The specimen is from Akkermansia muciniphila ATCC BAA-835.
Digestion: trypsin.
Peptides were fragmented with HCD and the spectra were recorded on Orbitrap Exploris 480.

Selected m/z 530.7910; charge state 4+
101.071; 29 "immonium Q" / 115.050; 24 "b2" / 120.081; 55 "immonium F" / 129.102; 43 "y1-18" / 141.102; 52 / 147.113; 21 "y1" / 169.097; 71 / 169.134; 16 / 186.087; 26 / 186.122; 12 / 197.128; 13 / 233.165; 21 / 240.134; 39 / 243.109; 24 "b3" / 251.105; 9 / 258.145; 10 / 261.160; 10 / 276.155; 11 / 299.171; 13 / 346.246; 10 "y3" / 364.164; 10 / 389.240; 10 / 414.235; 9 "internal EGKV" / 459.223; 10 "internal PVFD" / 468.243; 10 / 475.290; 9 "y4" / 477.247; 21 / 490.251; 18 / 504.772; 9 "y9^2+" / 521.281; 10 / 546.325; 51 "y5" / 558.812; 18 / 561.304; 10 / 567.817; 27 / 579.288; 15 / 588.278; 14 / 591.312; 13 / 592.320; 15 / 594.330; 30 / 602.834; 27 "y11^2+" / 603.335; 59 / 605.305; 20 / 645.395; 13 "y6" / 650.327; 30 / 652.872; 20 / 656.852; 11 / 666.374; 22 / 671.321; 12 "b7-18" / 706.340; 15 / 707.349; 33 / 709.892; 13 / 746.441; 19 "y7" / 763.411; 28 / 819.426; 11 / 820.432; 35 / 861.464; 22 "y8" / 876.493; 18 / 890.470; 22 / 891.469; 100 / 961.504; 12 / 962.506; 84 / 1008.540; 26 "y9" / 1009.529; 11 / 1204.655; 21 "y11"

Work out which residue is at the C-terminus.
Residue: lysine (K).

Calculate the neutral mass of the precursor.
Applying (m/z − 1.00728) × 4 yields 2119.135 Da.

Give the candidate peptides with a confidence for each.
GGQLFEGKVPVFDTVAEAKK
Conf.: high
Probably co-isolated: GQLLAFAEGR (2+), giving 186.087 is b2; 299.171 is b3; 579.288 is y5; 650.327 is y6; 763.411 is y7; 876.493 is y8